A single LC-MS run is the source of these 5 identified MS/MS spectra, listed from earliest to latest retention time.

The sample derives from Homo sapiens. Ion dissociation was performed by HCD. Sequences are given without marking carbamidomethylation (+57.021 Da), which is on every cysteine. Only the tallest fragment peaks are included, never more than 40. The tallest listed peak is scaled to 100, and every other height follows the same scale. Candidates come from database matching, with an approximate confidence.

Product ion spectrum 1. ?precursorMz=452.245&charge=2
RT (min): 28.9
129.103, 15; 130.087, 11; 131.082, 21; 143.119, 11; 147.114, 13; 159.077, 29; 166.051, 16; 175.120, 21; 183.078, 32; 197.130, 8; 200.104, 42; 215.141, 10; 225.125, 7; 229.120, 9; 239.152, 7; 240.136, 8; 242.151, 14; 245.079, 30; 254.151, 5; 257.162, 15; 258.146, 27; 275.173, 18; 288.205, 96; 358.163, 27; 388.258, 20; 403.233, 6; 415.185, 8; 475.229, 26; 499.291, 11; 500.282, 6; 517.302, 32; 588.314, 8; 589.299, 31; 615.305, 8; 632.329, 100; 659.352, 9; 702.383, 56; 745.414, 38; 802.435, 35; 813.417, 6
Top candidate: TGIDELQK, confident, 99%
Modifications: none | Matched intensity: 54% | Bond coverage: 7 of 7 | Stretches of unproven order: none
Matched peaks:
ion	m/z
y1	147.114
y2	275.173
y3	388.258
y4	517.302
y5	632.329
y6	745.414
y7	802.435
b2	159.077
y1-H2O	129.103
y1-NH3	130.087
y2-H2O	257.162
y2-NH3	258.146
y4-H2O	499.291
y5-NH3	615.305
b3-H2O	254.151
a2	131.082
internal ID	229.120
internal LQ	242.151
internal DE	245.079
internal IDE	358.163
internal GIDE	415.185

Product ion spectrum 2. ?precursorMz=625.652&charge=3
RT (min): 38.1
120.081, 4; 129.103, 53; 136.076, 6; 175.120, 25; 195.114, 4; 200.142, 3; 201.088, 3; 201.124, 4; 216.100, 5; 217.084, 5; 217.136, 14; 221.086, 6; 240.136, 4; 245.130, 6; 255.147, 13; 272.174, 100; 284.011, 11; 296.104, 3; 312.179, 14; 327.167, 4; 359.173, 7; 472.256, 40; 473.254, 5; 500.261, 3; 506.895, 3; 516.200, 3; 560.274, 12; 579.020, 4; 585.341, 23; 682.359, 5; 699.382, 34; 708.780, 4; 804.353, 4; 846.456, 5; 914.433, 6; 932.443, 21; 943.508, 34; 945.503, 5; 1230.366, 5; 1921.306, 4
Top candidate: KSESQKEDPFNIAEPR, confident, 99%
Modifications: none | Matched intensity: 71% | Bond coverage: 8 of 15 | Stretches of unproven order: K1-Q5, K6-D8, A13-E14
Matched peaks:
ion	m/z
y1	175.120
y2	272.174
y4	472.256
y5	585.341
y6	699.382
y7	846.456
y8	943.508
b5	560.274
b8	932.443
y2-NH3	255.147
y6-NH3	682.359
b3-H2O	327.167
b8-H2O	914.433
internal AE	201.088
internal SQ	216.100
internal SE	217.084
internal PF-CO	217.136
internal PF	245.130
internal PFN	359.173
imm F	120.081

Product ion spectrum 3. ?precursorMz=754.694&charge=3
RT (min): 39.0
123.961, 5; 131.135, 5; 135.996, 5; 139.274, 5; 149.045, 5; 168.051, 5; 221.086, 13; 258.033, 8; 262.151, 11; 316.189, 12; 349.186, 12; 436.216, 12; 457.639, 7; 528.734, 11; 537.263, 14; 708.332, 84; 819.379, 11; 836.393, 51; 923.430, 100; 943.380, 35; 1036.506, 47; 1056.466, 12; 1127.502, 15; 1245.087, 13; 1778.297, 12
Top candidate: SSNHTNMGNLAVLSQGNTSSSR, confident, 99%
Modifications: none | Matched intensity: 81% | Bond coverage: 11 of 21 | Stretches of unproven order: S1-N9, G16-N17, S21-R22
Matched peaks:
ion	m/z
y2	262.151
y3	349.186
y4	436.216
y5	537.263
y7	708.332
y8	836.393
y9	923.430
y10	1036.506
b9	943.380
b10	1056.466
b10²⁺	528.734
b11	1127.502
y8-NH3	819.379

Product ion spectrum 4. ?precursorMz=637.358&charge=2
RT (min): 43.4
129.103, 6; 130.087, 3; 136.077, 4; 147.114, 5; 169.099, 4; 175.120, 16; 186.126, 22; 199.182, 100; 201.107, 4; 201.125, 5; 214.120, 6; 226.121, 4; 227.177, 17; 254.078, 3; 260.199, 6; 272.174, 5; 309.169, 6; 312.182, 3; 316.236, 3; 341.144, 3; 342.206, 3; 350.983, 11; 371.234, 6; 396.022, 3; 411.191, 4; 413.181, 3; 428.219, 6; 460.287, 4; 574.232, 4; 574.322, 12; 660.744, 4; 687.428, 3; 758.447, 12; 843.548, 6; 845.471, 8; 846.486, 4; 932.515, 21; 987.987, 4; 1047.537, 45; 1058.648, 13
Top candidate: LIDSSALNAEIK, confident, 99%
Modifications: none | Matched intensity: 63% | Bond coverage: 8 of 11 | Stretches of unproven order: A6-L7, A9-E10
Matched peaks:
ion	m/z
y1	147.114
y2	260.199
y4	460.287
y5	574.322
y7	758.447
y8	845.471
y9	932.515
y10	1047.537
b2	227.177
b3	342.206
y1-H2O	129.103
y1-NH3	130.087
y3-H2O	371.234
a2	199.182
internal LNAE	428.219

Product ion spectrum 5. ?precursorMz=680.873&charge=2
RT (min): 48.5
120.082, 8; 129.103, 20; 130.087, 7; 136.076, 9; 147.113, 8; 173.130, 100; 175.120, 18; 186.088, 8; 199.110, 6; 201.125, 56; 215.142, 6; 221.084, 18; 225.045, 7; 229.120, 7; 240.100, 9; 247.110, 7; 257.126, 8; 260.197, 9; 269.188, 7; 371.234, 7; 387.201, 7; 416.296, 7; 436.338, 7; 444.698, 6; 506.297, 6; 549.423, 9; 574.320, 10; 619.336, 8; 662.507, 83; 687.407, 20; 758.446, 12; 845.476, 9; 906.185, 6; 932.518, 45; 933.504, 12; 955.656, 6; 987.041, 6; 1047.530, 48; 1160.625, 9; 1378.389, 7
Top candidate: SLIDSSALNAEIK, confident, 99%
Modifications: none | Matched intensity: 58% | Bond coverage: 9 of 12 | Stretches of unproven order: S1-L2, N9-E11
Matched peaks:
ion	m/z
y1	147.113
y2	260.197
y5	574.320
y6	687.407
y7	758.446
y8	845.476
y9	932.518
y10	1047.530
y11	1160.625
b2	201.125
y1-H2O	129.103
y1-NH3	130.087
y3-H2O	371.234
a2	173.130
internal NA	186.088
internal ID	229.120